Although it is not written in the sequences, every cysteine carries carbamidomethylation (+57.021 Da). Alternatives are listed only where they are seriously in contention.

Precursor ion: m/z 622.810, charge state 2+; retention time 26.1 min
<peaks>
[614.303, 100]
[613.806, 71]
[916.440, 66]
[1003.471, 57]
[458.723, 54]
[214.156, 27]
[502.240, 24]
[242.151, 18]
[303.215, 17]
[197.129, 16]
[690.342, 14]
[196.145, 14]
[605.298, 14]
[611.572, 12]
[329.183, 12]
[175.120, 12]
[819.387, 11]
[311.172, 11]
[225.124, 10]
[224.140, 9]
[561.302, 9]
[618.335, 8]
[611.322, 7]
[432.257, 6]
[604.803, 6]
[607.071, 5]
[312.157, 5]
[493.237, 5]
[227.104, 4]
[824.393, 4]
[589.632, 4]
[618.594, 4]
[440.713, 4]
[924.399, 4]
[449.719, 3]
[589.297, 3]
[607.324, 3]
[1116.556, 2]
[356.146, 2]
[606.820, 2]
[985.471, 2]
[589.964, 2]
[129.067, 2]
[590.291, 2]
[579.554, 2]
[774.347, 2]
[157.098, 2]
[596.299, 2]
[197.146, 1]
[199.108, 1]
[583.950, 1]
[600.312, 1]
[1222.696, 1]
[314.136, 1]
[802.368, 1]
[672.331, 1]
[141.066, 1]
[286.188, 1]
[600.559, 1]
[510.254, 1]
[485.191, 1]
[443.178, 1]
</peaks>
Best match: QLSPEEEEKR (confidence 99%)
Modified residues: none | Elemental formula: C51H85N15O21 | Calculated mass: 1243.6044 Da | Intensity explained: 82% | Bond coverage: 9 of 9
Annotation:
<peaks>
[614.303, 100] parent-17^2+
[613.806, 71] parent-18^2+
[916.440, 66] y7
[1003.471, 57] y8
[458.723, 54] y7^2+
[214.156, 27] a2
[502.240, 24] y8^2+
[242.151, 18] b2
[303.215, 17] y2
[197.129, 16] unassigned
[690.342, 14] y5
[196.145, 14] unassigned
[605.298, 14] unassigned
[611.572, 12] unassigned
[329.183, 12] b3
[175.120, 12] y1
[819.387, 11] y6
[311.172, 11] b3-18
[225.124, 10] b2-17
[224.140, 9] b2-18
[561.302, 9] y4
[618.335, 8] unassigned
[611.322, 7] unassigned
[432.257, 6] y3
[604.803, 6] unassigned
[607.071, 5] unassigned
[312.157, 5] b3-17
[493.237, 5] y8-18^2+
[227.104, 4] internal-PE
[824.393, 4] unassigned
[589.632, 4] unassigned
[618.594, 4] unassigned
[440.713, 4] unassigned
[924.399, 4] b8-18
[449.719, 3] y7-18^2+
[589.297, 3] unassigned
[607.324, 3] unassigned
[1116.556, 2] y9
[356.146, 2] internal-PEE
[606.820, 2] unassigned
[985.471, 2] y8-18
[589.964, 2] unassigned
[129.067, 2] unassigned
[590.291, 2] unassigned
[579.554, 2] unassigned
[774.347, 2] unassigned
[157.098, 2] unassigned
[596.299, 2] unassigned
[197.146, 1] unassigned
[199.108, 1] internal-PE-28
[583.950, 1] unassigned
[600.312, 1] unassigned
[1222.696, 1] unassigned
[314.136, 1] internal-SPE
[802.368, 1] y6-17
[672.331, 1] y5-18
[141.066, 1] unassigned
[286.188, 1] y2-17
[600.559, 1] unassigned
[510.254, 1] unassigned
[485.191, 1] internal-PEEE
[443.178, 1] internal-SPEE
</peaks>

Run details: Sample origin: Homo sapiens. Acquired with HCD fragmentation.